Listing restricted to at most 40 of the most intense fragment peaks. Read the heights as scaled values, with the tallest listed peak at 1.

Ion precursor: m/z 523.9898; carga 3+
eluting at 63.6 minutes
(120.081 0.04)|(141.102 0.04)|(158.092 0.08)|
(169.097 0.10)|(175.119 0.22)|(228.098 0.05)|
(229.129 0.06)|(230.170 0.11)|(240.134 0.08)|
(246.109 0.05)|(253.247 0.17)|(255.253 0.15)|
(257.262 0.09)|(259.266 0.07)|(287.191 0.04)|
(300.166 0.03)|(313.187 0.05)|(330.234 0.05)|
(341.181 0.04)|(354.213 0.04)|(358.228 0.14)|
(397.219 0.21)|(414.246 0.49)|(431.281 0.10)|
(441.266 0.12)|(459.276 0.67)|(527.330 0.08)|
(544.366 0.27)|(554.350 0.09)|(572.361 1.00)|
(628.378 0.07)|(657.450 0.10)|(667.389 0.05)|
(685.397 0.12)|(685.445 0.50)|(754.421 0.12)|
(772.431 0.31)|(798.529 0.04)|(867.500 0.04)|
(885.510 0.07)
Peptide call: (tmt)-GATLLLSGTLPAAR
Estimated confidence: confident
Mods: a TMT 6/10/11-plex tag on the N-terminus
Calculated mass: 1568.9453 Da
Intensity explained: 90%
Backbone bonds with an ion: 11 of 13
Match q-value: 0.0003
Neutral mass: 1568.948 Da
Order not shown by the fragments: P11-A13
Fragment annotation:
- 141.102: int PA-CO
- 158.092: y1-NH3
- 169.097: int PA
- 175.119: y1
- 228.098: int SGT-H2O
- 229.129: y2-NH3
- 230.170: tag ion
- 240.134: int PAA
- 246.109: int SGT
- 287.191: b1
- 300.166: y3-NH3
- 330.234: a2
- 358.228: b2
- 397.219: y4-NH3
- 414.246: y4
- 431.281: a3
- 441.266: b3-H2O
- 459.276: b3
- 527.330: y5
- 544.366: a4
- 554.350: b4-H2O
- 572.361: b4
- 628.378: y6
- 657.450: a5
- 667.389: y7-H2O
- 685.397: y7
- 685.445: b5
- 754.421: y8-H2O
- 772.431: y8
- 798.529: b6
- 867.500: y9-H2O
- 885.510: y9

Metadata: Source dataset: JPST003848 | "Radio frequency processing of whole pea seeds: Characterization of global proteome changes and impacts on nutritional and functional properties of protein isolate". Taxonomy: Lathyrus oleraceus subsp. oleraceus. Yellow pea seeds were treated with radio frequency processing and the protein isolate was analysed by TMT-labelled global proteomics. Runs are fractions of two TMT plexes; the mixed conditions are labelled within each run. Digest: trypsin. The peptides were measured on Q Exactive.